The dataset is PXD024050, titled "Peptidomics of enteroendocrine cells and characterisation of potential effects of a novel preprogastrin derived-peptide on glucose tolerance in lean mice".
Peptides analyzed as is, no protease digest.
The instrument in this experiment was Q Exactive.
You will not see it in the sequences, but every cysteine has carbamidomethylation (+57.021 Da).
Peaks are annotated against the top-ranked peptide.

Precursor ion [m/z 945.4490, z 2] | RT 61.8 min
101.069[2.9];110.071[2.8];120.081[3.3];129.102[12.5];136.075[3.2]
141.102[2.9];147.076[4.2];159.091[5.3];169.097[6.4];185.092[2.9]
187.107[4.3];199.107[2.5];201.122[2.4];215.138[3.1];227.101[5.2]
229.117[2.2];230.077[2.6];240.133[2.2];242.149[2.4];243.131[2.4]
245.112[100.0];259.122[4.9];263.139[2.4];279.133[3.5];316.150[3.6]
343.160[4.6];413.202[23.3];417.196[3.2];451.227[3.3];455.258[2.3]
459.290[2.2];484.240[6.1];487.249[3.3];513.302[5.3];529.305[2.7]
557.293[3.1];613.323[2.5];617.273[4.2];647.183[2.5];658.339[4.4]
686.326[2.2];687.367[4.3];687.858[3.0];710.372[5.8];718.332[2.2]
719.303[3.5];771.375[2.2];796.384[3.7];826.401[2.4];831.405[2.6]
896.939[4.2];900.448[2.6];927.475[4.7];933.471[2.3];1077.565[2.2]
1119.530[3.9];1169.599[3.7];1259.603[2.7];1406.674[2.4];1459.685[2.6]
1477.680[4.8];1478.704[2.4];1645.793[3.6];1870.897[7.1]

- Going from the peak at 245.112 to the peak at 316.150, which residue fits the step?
  The observed gap, 71.038, agrees with the residue mass of alanine (A), 71.037.

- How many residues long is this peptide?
  The peptide has 17 residues.

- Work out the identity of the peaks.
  {"y2 +PE": 245.112, "y3 +A": 316.150, "y4 +P": 413.202, "y5 +A": 484.240, "y7 +WT": 771.375, "b5": 529.305, "b6 +E": 658.339, "b8 +FQ": 933.471, "b10 +GE": 1119.530, "b12 +WT": 1406.674, "b13 +A": 1477.680, "b15 +PA": 1645.793, "y2-H2O": 227.101, "b13-H2O": 1459.685, "int AP-CO": 141.102, "int AP": 169.097, "int VT": 201.122, "int APA": 240.133, "imm Q": 101.069, "imm F": 120.081, "imm W": 159.091}

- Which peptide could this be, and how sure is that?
  #1 AVTKEEFQGEWTAPAPE (confidence 99%)

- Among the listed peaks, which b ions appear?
  b5, b6, b8, b10, b12, b13 and b15.

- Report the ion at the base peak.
  Peak at m/z 245.112, assigned y2: the last 2 residues (PE), charge 1+.

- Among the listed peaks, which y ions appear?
  y2, y3, y4, y5 and y7.

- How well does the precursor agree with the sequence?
  The calculated value is m/z 945.4494, and the resulting error is -0.5 ppm.